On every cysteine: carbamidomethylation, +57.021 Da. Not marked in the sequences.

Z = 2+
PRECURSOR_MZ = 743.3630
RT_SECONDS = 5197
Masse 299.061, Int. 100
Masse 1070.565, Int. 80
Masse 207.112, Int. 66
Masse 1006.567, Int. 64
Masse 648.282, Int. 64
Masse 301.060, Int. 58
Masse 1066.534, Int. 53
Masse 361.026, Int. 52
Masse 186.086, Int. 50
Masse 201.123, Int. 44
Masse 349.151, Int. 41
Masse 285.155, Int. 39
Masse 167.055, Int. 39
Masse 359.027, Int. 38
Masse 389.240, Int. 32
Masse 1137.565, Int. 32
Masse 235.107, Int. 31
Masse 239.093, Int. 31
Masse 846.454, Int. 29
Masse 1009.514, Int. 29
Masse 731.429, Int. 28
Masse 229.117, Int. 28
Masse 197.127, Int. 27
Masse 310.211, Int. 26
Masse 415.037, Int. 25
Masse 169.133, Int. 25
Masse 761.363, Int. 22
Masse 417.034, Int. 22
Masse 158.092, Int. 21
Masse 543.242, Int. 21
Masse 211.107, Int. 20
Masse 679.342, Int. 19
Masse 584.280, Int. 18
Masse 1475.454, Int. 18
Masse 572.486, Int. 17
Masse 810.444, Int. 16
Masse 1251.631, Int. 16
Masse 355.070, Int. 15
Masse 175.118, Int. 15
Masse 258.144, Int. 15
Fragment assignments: 389.240: y3; 731.429: y7; 846.454: y8; 1009.514: y9; 1066.534: y10; 1137.565: y11; 1251.631: y12; 235.107: b2; 349.151: b3; 258.144: y2-H2O; 207.112: a2
Rank 1: AYNAGYDGSVVLEK, probability 99%
Chemical formula: C66H100N16O23 | Calculated mass: 1484.7147 Da | Precursor error: -2.2 ppm | Bond coverage: 7 of 13 | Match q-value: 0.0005 | Taxon: Aquifex aeolicus | Neutral mass: 1484.711 Da

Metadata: Sample origin: Aquifex aeolicus. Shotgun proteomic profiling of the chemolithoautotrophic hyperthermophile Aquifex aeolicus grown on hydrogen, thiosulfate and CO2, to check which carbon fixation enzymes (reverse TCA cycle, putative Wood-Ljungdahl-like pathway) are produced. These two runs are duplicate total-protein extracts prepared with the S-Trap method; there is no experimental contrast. Sample details: strain: VF5; material: cells; medium: SME mineral medium with thiosulfate under H2/CO2; time: late exponential phase; extract: total protein extract (5% SDS), S-Trap digestion. Digestion: trypsin. Which instrument and fragmentation? Q Exactive and HCD.